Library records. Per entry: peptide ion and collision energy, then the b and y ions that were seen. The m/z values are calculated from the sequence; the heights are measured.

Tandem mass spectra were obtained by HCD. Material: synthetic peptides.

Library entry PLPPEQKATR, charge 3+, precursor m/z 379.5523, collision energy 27
  829.4526, 12 y7+
  732.3999, 3 y6+
  603.3573, 3 y5+
  520.2984, 2 y9++
  475.2987, 3 y4+
  463.7563, 100 y8++
  415.2299, 26 y7++
  347.2037, 4 y3+
  276.1666, 1 y2+
  211.1441, 8 b2+
  175.1190, 2 y1+

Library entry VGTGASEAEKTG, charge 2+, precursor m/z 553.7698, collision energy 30
  1007.4640, 91 y11+
  950.4425, 49 y10+
  849.3948, 89 y9+
  802.3577, 9 b9+
  792.3734, 38 y8+
  721.3363, 100 y7+
  673.3151, 9 b8+
  634.3043, 31 y6+
  516.2538, 8 b11++
  505.2617, 38 y5+
  504.2356, 10 y11++
  475.7249, 38 y10++
  434.2245, 33 y4+
  386.2034, 13 b5+
  305.1819, 45 y3+
  258.1448, 30 b3+
  177.0870, 55 y2+
  157.0972, 45 b2+

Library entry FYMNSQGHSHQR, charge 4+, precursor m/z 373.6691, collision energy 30
  849.4074, 6 y7+
  721.3488, 40 y6+
  664.3274, 21 y5+
  591.2651, 15 y10++
  556.2224, 2 b4+
  527.2685, 100 y4+
  525.7448, 38 y9++
  468.7234, 35 y8++
  440.2365, 46 y3+
  425.2073, 6 y7++
  361.1781, 44 y6++
  332.6673, 26 y5++
  311.1390, 47 b2+
  303.1775, 35 y2+
  264.1379, 7 y4++
  220.6219, 6 y3++
  175.1190, 28 y1+

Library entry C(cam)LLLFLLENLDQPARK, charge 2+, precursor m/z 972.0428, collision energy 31
  1669.9636, 3 y14+
  1556.8795, 12 y13+
  1443.7954, 34 y12+
  1296.7271, 36 y11+
  1183.6429, 53 y10+
  1070.5588, 44 y9+
  941.5163, 24 y8+
  827.4734, 9 y7+
  778.9434, 5 y13++
  760.4426, 14 b6+
  722.4014, 3 y12++
  714.3893, 13 y6+
  647.3585, 15 b5+
  599.3624, 43 y5+
  500.2901, 22 b4+
  471.3038, 29 y4+
  387.2061, 100 b3+
  303.2139, 3 y2+
  274.1220, 62 b2+
  147.1128, 2 y1+

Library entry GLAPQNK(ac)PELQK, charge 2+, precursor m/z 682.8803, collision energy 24
  1218.6477, 1 b11+
  1123.6106, 12 y9+
  1090.5891, 4 b10+
  1026.5579, 1 y8+
  977.5051, 1 b9+
  898.4993, 3 y7+
  784.4564, 3 y6+
  751.4097, 1 b7+
  614.3508, 11 y5+
  609.8275, 3 b11++
  597.8275, 21 y10++
  562.3090, 100 y9++
  388.2554, 2 y3+
  275.1714, 1 y2+
  242.1499, 4 b3+
  171.1128, 7 b2+
  147.1128, 5 y1+

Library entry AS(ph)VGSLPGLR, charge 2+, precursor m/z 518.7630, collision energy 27
  798.4832, 10 y8+
  699.4148, 100 y7+
  642.3933, 22 y6+
  555.3613, 21 y5+
  442.2773, 98 y4+
  350.2110, 1 y7++
  345.2245, 4 y3+
  278.1843, 1 y5++
  239.0428, 5 b2+
  175.1190, 3 y1+

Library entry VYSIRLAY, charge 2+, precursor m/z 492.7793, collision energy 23
  885.4828, 22 y7+
  803.4774, 11 b7+
  732.4403, 3 b6+
  722.4196, 100 y6+
  635.3875, 6 y5+
  619.3562, 2 b5+
  522.3035, 4 y4+
  443.2451, 3 y7++
  402.2423, 3 b7++
  350.1711, 3 b3+
  263.1390, 24 b2+
  253.1183, 2 y2+
  182.0812, 9 y1+

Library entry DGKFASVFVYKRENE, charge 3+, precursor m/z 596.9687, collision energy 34
  1270.6426, 4 y10+
  1183.6106, 3 y9+
  1084.5422, 29 y8+
  951.4935, 3 b9+
  937.4738, 49 y7+
  852.4250, 15 b8+
  838.4053, 99 y6+
  808.9252, 4 y13++
  744.8777, 100 y12++
  705.3566, 35 b7+
  675.3420, 50 y5+
  671.3435, 62 y11++
  635.8250, 29 y10++
  606.2882, 21 b6+
  592.3090, 12 y9++
  547.2471, 28 y4+
  542.7747, 43 y8++
  519.2562, 12 b5+
  469.2405, 26 y7++
  448.2191, 24 b4+
  419.7063, 29 y6++
  338.1747, 7 y5++
  301.1506, 15 b3+
  262.1034, 4 y2+
  173.0557, 4 b2+
  148.0604, 16 y1+

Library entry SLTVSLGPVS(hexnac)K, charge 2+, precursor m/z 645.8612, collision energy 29
  1090.5990, 10 y9+
  989.5513, 10 y8+
  890.4829, 45 y7+
  690.3668, 32 y5+
  633.3454, 8 y4+
  302.1711, 61 b3+
  201.1234, 100 b2+
  147.1128, 31 y1+

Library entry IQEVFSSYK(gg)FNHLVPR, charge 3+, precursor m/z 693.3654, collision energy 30
  1461.7598, 7 y11+
  1374.7277, 6 y10+
  1287.6957, 9 y9+
  1124.6323, 15 y8+
  983.0025, 9 y15++
  918.9732, 97 y14++
  882.4944, 35 y7+
  854.4519, 52 y13++
  804.9177, 100 y12++
  735.4260, 21 y6+
  731.3835, 73 y11++
  687.8675, 36 y10++
  644.3515, 25 y9++
  621.3831, 17 y5+
  617.3293, 4 b5+
  562.8198, 17 y8++
  484.3242, 18 y4+
  470.2609, 10 b4+
  371.2401, 35 y3+
  371.1925, 46 b3+
  272.1717, 86 y2+
  242.1499, 82 b2+
  175.1190, 21 y1+

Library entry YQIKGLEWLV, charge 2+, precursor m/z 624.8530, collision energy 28
  1131.6198, 13 b9+
  1085.6354, 1 y9+
  1018.5356, 100 b8+
  957.5768, 17 y8+
  844.4927, 8 y7+
  832.4564, 46 b7+
  703.4138, 7 b6+
  590.3297, 2 b5+
  566.3135, 11 b9++
  533.3082, 2 b4+
  509.7715, 28 b8++
  417.2496, 3 y3+
  416.7318, 2 b7++
  405.2133, 7 b3+
  292.1292, 32 b2+
  231.1703, 30 y2+
  118.0863, 9 y1+

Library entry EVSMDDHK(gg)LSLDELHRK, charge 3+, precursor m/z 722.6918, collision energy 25
  1256.5576, 3 b10+
  1169.5255, 1 b9+
  1110.6266, 3 y9+
  1019.0128, 3 y16++
  1010.4813, 6 b16++
  997.5425, 8 y8+
  969.4785, 100 y15++
  925.9625, 15 y14++
  910.5105, 4 y7+
  863.9012, 2 b14++
  860.4423, 19 y13++
  802.9288, 11 y12++
  797.4265, 8 y6+
  745.4153, 12 y11++
  742.8380, 3 b12++
  682.3995, 6 y5+
  676.8859, 4 y10++
  628.7824, 2 b10++
  555.8170, 3 y9++
  553.3569, 4 y4+
  528.7244, 1 b8++
  499.2749, 4 y8++
  455.7589, 1 y7++
  440.2728, 6 y3+
  399.2169, 2 y6++
  341.7034, 4 y5++
  316.1503, 4 b3+
  303.2139, 2 y2+
  229.1183, 10 b2+
  147.1128, 2 y1+

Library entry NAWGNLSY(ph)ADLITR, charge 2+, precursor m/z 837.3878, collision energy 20
  1488.6882, 3 y12+
  1398.6090, 4 b12+
  1302.6090, 52 y11+
  1245.5875, 15 y10+
  1172.4408, 4 b10+
  1131.5446, 15 y9+
  1018.4605, 49 y8+
  931.4285, 17 y7+
  780.3663, 12 y13++
  744.8478, 100 y12++
  743.3471, 3 b7+
  688.3988, 12 y6+
  656.3151, 16 b6+
  617.3617, 3 y5+
  543.2310, 3 b5+
  502.3347, 9 y4+
  429.1881, 7 b4+
  389.2507, 11 y3+
  372.1666, 28 b3+
  276.1666, 17 y2+
  186.0873, 3 b2+
  175.1190, 4 y1+